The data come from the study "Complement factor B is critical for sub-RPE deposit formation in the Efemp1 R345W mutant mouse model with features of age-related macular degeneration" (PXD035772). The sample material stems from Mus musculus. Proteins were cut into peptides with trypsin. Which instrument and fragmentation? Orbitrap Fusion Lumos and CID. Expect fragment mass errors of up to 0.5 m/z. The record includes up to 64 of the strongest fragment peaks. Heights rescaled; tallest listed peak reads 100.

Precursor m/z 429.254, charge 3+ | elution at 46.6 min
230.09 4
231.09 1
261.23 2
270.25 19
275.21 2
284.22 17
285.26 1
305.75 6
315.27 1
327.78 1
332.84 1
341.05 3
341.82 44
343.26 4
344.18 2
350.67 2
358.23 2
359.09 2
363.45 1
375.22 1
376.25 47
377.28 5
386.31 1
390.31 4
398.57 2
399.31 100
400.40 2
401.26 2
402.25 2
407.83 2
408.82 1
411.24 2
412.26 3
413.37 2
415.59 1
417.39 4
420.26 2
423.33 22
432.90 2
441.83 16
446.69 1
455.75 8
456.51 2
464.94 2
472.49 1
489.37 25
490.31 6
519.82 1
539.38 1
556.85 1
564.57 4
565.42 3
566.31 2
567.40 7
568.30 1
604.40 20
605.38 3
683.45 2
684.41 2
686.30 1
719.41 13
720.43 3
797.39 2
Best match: (+229.16)-LSHDDIK(+229.16)
Probability correct: 50%
Other possibilities: (+229.16)-ISHDDLK(+229.16), probability 50%
Mass alone cannot separate the I and L versions.
Ion assignments for the leading candidate:
mz,ion
284.22,b3^2
341.82,b4^2
343.26,b1
376.25,y1
377.28,y1 isotope
399.31,b5^2
412.26,b2-H2O
423.33,parent-H2O^3
455.75,b6^2
489.37,y2
490.31,y2 isotope
567.40,b3
568.30,b3 isotope
604.40,y3
605.38,y3 isotope
719.41,y4
720.43,y4 isotope
797.39,b5